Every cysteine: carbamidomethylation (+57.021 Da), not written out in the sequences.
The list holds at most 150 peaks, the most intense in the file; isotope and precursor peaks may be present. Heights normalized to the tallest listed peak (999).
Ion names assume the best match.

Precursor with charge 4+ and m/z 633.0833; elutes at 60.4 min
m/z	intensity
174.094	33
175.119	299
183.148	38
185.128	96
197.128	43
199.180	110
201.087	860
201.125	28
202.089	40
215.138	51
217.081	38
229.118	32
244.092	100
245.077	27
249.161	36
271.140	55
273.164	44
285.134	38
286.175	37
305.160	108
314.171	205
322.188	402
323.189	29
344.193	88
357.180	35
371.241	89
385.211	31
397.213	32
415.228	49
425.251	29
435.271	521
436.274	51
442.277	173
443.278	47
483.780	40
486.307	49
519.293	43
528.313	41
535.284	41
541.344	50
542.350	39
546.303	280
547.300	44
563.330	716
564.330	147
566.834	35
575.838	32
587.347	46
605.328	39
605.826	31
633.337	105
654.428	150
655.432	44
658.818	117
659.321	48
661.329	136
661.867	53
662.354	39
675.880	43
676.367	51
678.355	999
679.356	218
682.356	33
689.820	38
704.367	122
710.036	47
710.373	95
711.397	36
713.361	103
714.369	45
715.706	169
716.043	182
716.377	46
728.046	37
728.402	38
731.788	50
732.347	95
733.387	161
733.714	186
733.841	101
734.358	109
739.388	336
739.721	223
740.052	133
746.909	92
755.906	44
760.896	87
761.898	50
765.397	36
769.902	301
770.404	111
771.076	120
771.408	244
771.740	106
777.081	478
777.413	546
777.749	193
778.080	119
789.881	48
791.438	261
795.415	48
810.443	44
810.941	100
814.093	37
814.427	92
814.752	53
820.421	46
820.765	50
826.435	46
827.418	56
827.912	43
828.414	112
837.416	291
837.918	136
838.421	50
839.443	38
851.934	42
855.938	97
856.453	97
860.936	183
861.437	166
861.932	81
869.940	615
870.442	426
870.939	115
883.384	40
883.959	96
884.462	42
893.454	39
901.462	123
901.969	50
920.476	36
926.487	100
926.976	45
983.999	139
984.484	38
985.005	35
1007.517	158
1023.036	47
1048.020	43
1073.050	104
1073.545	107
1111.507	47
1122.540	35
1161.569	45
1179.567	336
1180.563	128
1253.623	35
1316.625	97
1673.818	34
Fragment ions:
  175.119 y(1)
  322.188 y(2)
  435.271 y(3)
  563.330 y(4)
  678.355 y(5)
  791.438 y(6)
  920.476 y(7)
  1007.517 y(8)
  1122.540 y(9)
  1179.567 y(10)
  1316.625 y(11)
  658.818 y(11)^2+
  732.347 y(12)^2+
  1673.818 y(14)
  837.416 y(14)^2+
  901.462 y(15)^2+
  1073.050 y(17)^2+
  715.706 y(17)^3+
  739.388 y(18)^3+
  777.081 y(19)^3+
  201.087 b(2)
  314.171 b(3)
  385.211 b(4)
  675.880 b(11)^2+
  869.940 b(15)^2+
  926.487 b(16)^2+
  983.999 b(17)^2+
  1048.020 b(18)^2+
  305.160 y(2)-17
  546.303 y(4)-17
  661.329 y(5)-17
  828.414 y(14)-18^2+
  710.373 b(6)-18
  860.936 b(15)-18^2+
  286.175 a(3)
  185.128 LA internal
  201.125 ID-28 internal
  217.081 SE internal
  229.118 ID internal
  244.092 DQ internal
  285.134 FH internal
  344.193 TK(+114.04) internal
  371.241 K(+114.04)K internal
  415.228 ATK(+114.04) internal
  486.307 KPLF internal
  528.313 LATK(+114.04) internal
  202.089 b(2) isotope
  323.189 y(2) isotope
  436.274 y(3) isotope
  564.330 y(4) isotope
  659.321 y(11)^2+ isotope
  679.356 y(5) isotope
  716.043 y(17)^3+ isotope
  716.377 y(17)^3+ 2nd isotope
  739.721 y(18)^3+ isotope
  740.052 y(18)^3+ 2nd isotope
  777.413 y(19)^3+ isotope
  777.749 y(19)^3+ 2nd isotope
  778.080 y(19)^3+ 3rd isotope
  837.918 y(14)^2+ isotope
  838.421 y(14)^2+ 2nd isotope
  861.437 b(15)-18^2+ isotope
  861.932 b(15)-18^2+ 2nd isotope
  870.442 b(15)^2+ isotope
  870.939 b(15)^2+ 2nd isotope
  901.969 y(15)^2+ isotope
  1073.545 y(17)^2+ isotope
  1180.563 y(10) isotope
Leading candidate: AELATK(+114.04)KPLFHGDSEIDQLFR, probability 0.98
PTMs: a diglycine remnant of ubiquitin on K6
Theoretical neutral mass: 2528.3023 Da
Precursor error: +0.7 ppm
Explained intensity: 70%
Backbone bonds with an ion: 17 of 20
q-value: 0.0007
Specificity: one end was not made by the enzyme

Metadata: Material from Mus musculus was analysed. Sample conditions: material: macrophages; treatment: lipopolysaccharide; extract: K-ε-GG ubiquitin remnant peptide enrichment. Proteins were subjected to digestion with trypsin. Setup: Q Exactive, HCD.